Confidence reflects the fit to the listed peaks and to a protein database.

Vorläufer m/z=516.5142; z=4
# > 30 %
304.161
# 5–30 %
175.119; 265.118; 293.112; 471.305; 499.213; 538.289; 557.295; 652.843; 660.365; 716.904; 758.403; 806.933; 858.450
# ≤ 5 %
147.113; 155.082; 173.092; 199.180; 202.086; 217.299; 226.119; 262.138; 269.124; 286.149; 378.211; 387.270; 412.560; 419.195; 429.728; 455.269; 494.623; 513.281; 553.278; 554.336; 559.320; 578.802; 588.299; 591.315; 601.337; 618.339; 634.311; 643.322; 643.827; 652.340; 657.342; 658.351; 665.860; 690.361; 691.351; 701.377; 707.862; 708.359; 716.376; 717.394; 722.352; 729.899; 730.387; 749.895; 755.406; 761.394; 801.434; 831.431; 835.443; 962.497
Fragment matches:
- 175.119: y1 +R
- 387.270: y3 +VL
- 559.320: y5 +GD
- 690.361: y6 +M
- 761.394: y7 +A
- 858.450: y8 +P
- 429.728: y8 2+
- 701.377: y13 2+
- 729.899: y14 2+ +G
- 758.403: y15 2+ +G
- 806.933: y16 2+ +P
- 538.289: y16 3+
- 835.443: y17 2+ +G
- 557.295: y17 3+
- 293.112: b2 +YE
- 513.281: y10-H2O 2+
- 749.895: y15-NH3 2+
- 265.118: a2
- 269.124: int. GPGG
Assignment: YETGPGGTSR[Methyl]GKPAMGDVLR
Estimated confidence: moderate, 80%

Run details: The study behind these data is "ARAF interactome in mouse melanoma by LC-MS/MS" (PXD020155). Organism of origin: Mus musculus. Conditions of this sample: strain: NRAS-mutated mouse melanoma cells; material: cultured melanoma cells; medium: HAM F-12 with 10% fetal bovine serum; extract: anti-ARAF immunoprecipitation, on-bead tryptic digest. The proteins underwent trypsin digestion. The instrument was Q Exactive HF-X, and the fragmentation method was HCD.